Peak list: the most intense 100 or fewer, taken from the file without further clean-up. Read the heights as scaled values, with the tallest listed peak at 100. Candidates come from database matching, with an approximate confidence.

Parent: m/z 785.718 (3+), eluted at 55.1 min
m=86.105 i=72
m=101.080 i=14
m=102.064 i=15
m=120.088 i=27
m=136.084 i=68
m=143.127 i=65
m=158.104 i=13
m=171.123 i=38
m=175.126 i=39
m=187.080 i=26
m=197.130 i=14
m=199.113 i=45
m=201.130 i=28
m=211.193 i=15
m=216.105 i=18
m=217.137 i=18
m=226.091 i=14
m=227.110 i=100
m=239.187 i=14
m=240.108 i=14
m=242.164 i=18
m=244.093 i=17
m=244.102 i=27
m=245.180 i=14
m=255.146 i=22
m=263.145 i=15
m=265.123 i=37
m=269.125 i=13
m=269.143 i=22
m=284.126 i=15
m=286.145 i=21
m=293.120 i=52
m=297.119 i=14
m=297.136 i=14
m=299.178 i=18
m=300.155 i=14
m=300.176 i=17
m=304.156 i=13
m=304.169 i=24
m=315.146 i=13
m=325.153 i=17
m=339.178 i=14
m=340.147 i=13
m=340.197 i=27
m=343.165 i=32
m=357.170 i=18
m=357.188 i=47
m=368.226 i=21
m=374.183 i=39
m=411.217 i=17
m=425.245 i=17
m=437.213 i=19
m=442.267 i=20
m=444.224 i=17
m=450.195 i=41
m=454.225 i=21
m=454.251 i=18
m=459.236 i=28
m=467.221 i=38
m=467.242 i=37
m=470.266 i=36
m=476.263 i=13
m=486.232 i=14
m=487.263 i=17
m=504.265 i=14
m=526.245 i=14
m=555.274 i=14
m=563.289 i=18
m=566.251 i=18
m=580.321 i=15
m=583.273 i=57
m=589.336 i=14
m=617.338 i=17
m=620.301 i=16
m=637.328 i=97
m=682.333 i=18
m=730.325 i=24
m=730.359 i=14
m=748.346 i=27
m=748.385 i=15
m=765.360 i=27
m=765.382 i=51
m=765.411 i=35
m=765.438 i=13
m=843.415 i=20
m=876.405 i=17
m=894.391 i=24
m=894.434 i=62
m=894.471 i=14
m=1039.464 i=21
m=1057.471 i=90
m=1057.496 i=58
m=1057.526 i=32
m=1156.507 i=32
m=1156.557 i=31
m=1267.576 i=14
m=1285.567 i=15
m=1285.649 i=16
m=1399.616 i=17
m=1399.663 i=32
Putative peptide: GLADIFPEINEVYEQGLYER, 99%
Chemical formula: C107H159N25O35 | Calculated monoisotopic mass: 2354.1430 Da | Share of listed intensity explained: 35% | Backbone bonds with an ion: 14 of 19 | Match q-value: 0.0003 | Source protein: Probable chromosome-partitioning protein ParB (parB, O25758) | Location: 10-29 | Protein's organism: Helicobacter pylori | Neutral mass: 2354.132 Da | Residues whose order the peaks leave open: G1-D4, P7-E8, E19-R20
Ion assignments: {"286.145": "y2-H2O", "300.155": "internal LAD", "304.156": "y2", "325.153": "internal NEV-H2O", "339.178": "b4-H2O", "343.165": "internal NEV", "357.170": "b4", "374.183": "y6-H2O++", "442.267": "a5", "450.195": "y3-NH3", "454.225": "internal PEIN", "467.221": "y3", "470.266": "b5", "563.289": "y4-NH3", "580.321": "y4", "583.273": "internal PEINE", "589.336": "a6", "617.338": "b6", "620.301": "y5-NH3", "637.328": "y5", "682.333": "internal PEINEV", "748.346": "y6-NH3", "765.382": "y6", "843.415": "b8", "876.405": "y7-H2O", "894.434": "y7", "1039.464": "y8-H2O", "1057.496": "y8", "1156.557": "y9", "1267.576": "y10-H2O", "1285.567": "y10", "1399.663": "y11"}

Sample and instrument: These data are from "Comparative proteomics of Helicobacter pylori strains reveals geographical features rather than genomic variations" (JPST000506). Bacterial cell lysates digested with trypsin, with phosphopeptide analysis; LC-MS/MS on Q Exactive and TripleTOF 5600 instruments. Sample conditions: organism: Helicobacter pylori. Digestion was done with trypsin.